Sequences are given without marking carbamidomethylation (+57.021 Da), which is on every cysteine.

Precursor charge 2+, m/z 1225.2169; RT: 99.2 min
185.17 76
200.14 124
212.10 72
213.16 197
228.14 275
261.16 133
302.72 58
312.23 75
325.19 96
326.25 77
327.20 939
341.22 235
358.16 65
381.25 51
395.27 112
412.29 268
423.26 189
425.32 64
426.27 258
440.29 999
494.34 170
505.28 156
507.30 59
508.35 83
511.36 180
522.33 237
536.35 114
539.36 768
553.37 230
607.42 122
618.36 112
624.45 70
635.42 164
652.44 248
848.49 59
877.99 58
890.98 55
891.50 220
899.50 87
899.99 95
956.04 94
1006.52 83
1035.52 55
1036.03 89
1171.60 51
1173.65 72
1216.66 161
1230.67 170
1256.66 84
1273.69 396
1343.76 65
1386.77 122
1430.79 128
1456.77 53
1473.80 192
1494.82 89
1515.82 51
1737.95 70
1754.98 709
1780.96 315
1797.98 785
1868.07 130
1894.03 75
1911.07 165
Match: VLNLVLPNLSLGPIDSSVLSRN[Deamidated]K (99%)
Elemental formula: C109H189N29O34; Calculated mass: 2448.3952 Da; Precursor mass error: +9.8 ppm; Intensity explained: 71%; Measured neutral mass: 2448.419 Da
Fragment assignments:
y(4)+ 505.28
y(5)+ 618.36
y(8)+ 891.50
y(9)+ 1006.52
y(11)+ 1216.66
y(12)+ 1273.69
y(13)+ 1386.77
y(14)+ 1473.80
y(17)+ 1797.98
y(17)++ 899.50
y(18)+ 1911.07
y(18)++ 956.04
b(2)+ 213.16
b(3)+ 327.20
b(4)+ 440.29
b(5)+ 539.36
b(6)+ 652.44
y(12)-NH3+ 1256.66
y(14)-NH3+ 1456.77
y(17)-NH3+ 1780.96
y(17)-NH3++ 890.98
y(18)-NH3+ 1894.03
b(4)-NH3+ 423.26
b(5)-NH3+ 522.33
b(6)-NH3+ 635.42
a(2)+ 185.17
a(4)+ 412.29
a(5)+ 511.36
a(6)+ 624.45
internal-LN-CO 200.14
internal-PN 212.10
internal-LN 228.14
internal-LPN 325.19
internal-LVL 326.25
internal-LNL 341.22
internal-LGPI 381.25

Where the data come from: Material from Homo sapiens was analysed. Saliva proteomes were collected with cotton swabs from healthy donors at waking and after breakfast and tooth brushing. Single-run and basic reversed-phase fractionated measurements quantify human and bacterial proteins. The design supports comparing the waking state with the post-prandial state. The peptides come from proteins digested with trypsin. Fragmentation used: HCD.